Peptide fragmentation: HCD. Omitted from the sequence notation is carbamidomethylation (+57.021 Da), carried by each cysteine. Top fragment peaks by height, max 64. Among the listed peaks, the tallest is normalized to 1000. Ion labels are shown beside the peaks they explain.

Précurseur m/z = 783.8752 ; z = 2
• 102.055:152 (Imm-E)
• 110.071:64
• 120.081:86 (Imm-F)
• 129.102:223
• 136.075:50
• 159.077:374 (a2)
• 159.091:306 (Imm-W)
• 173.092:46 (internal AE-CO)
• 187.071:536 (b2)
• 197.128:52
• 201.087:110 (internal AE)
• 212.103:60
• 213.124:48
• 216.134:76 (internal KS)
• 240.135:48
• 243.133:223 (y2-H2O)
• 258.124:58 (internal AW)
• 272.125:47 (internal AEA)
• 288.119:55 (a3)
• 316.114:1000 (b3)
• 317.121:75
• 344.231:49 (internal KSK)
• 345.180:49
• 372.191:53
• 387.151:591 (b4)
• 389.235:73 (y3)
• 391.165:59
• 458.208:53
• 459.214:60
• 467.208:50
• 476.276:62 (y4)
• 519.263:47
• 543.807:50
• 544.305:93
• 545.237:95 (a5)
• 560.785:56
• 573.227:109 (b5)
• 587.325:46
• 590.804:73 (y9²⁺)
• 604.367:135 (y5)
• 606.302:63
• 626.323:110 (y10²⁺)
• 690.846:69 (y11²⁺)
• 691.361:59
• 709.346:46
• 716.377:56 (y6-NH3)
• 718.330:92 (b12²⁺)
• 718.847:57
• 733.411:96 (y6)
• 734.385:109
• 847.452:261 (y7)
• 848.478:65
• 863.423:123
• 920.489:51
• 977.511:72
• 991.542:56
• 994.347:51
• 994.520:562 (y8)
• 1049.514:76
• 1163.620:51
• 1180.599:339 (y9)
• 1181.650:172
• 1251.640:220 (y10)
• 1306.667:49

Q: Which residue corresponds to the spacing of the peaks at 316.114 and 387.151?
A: Peak-to-peak difference 71.037; matches alanine (A), residue mass 71.037.

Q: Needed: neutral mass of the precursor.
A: 1565.736 Da = 2 × (m/z − 1.00728).

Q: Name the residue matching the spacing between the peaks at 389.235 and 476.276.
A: The gap comes to 87.041. The residue that fits is serine (S), residue mass 87.032.

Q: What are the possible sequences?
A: DAEAWFNEKSKEL
Certainty: 99%